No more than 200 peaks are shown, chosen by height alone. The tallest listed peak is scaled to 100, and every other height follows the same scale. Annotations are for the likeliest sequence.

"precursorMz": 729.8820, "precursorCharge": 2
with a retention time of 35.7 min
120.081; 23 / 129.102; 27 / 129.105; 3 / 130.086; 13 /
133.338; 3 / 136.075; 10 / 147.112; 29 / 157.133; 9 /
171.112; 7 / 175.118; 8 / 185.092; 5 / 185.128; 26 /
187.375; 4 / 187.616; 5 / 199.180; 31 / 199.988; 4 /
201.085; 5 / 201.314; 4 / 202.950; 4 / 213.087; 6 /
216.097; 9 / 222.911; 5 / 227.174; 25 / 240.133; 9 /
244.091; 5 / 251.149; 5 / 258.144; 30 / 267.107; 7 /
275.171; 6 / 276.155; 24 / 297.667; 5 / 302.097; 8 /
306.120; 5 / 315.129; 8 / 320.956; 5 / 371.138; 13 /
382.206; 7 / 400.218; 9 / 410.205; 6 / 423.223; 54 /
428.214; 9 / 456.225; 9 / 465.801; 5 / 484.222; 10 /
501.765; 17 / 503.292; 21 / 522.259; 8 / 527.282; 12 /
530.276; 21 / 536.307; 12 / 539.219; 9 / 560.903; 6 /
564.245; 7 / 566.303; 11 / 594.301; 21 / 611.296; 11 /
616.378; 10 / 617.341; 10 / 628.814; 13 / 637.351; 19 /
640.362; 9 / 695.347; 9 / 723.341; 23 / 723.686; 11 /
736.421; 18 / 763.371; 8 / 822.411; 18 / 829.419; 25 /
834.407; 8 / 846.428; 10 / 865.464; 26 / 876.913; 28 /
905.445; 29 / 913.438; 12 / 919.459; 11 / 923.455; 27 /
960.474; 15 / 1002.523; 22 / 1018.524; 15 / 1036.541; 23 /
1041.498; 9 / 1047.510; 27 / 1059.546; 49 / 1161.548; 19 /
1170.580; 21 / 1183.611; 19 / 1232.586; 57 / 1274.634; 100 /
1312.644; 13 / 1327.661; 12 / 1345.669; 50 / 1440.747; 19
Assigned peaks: 147.11 y1; 276.16 y2; 423.22 y3; 536.31 y4; 637.35 y5; 736.42 y6; 865.46 y7; 1002.52 y8; 501.77 y8++; 1059.55 y9; 530.28 y9++; 1274.63 y11; 1345.67 y12; 185.13 b2; 400.22 b4; 594.30 b6; 723.34 b7; 822.41 b8; 923.46 b9; 1036.54 b10; 1183.61 b11; 1312.64 b12; 129.10 y1-H2O; 130.09 y1-NH3; 258.14 y2-H2O; 1170.58 y10-NH3; 628.81 y11-H2O++; 1327.66 y12-H2O; 382.21 b4-H2O; 905.45 b9-H2O; 1018.52 b10-H2O; 157.13 a2; 566.30 a6; 695.35 a7; 216.10 int. SQ; 267.11 int. HE; 120.08 immonium F
Top candidate: IASQGHEVTIFEK (99%)
PTMs: none
Calculated mass: 1457.7514 Da
Mass error: -1.4 ppm
Share of listed intensity explained: 59%
Bonds covered: 11 of 12
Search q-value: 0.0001
Protein: 4,4'-diapophytoene desaturase (4,4'-diaponeurosporene-forming) (crtN, Q99R76)
Residues the ladder does not order: S3-Q4

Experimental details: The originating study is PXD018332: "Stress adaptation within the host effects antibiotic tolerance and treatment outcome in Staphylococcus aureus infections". Organism(s): Staphylococcus aureus. Experimental condition: extract: insoluble protein fraction, trypsin digest. The digesting enzyme was trypsin. The measurements were made on Q Exactive.